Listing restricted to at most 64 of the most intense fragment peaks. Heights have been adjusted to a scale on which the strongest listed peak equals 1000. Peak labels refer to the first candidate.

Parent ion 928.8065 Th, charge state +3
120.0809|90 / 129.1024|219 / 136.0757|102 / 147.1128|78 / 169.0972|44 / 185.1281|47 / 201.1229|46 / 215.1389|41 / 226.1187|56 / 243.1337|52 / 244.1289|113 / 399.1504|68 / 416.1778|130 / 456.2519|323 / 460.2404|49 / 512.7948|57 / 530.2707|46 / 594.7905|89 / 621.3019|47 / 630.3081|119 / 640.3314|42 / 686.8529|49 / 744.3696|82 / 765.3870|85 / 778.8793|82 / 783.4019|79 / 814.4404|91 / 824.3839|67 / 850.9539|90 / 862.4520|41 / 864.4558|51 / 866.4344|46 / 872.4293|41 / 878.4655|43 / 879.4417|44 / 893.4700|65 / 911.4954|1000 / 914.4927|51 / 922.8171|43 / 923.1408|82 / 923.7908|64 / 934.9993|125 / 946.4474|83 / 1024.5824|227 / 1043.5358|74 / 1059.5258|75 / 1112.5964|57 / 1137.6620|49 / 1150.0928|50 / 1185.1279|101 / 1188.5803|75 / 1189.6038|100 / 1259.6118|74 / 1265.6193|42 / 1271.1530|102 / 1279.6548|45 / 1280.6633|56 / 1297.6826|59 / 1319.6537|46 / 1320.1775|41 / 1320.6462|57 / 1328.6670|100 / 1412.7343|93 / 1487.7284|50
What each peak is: 147.11 = y1 +K, 460.24 = y4 +PTD, 814.44 = y7 +PTR, 911.50 = y8 +P, 456.25 = y8 2+, 1024.58 = y9 +L, 512.79 = y9 2+, 1137.66 = y10 +I, 1297.68 = y11 +C[Carbamidomethyl], 1412.73 = y12 +D, 1185.13 = y22 2+, 1271.15 = y24 2+ +GN[Deamidated], 1328.67 = y25 2+ +D, 244.13 = b2 +KD, 416.18 = b4 +GN[Deamidated], 946.45 = b10, 1059.53 = b11 +L, 530.27 = b11 2+, 1188.58 = b12 +E, 594.79 = b12 2+, 1259.61 = b13 +A, 630.31 = b13 2+, 686.85 = b14 2+ +L, 1487.73 = b15 +D, 744.37 = b15 2+, 824.38 = b16 2+ +C[Carbamidomethyl], 1319.65 = b25 2+, 129.10 = y1-H2O, 893.47 = y8-H2O, 1280.66 = y11-NH3, 226.12 = b2-H2O, 399.15 = b4-NH3, 621.30 = b13-H2O 2+, 922.82 = parent-H2O 3+, 923.14 = parent-NH3 3+, 185.13 = internal AL, 215.14 = internal TL, 243.13 = internal LE
Peptide matches:
1. KDGN[Deamidated]ASGTTLLEALDC[Carbamidomethyl]ILPPTRPTDK (prob. 99%)
Chemical formula: C118H198N32O43S
Precursor error: -1.2 ppm
Explained intensity: 72%
Bonds covered: 15 of 25
Stretches of unproven order: G3-N4, A5-L10, P20-R22, P23-D25

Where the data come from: The sample originates from Homo sapiens. Conditions of this sample: material: prostate tissue, FFPE radical prostatectomy; extract: whole cell protein extract, FASP digest; method: super-SILAC spike-in, SAX fractionation, Q Exactive. Enzymatic digestion was performed using trypsin. Frag. method: HCD.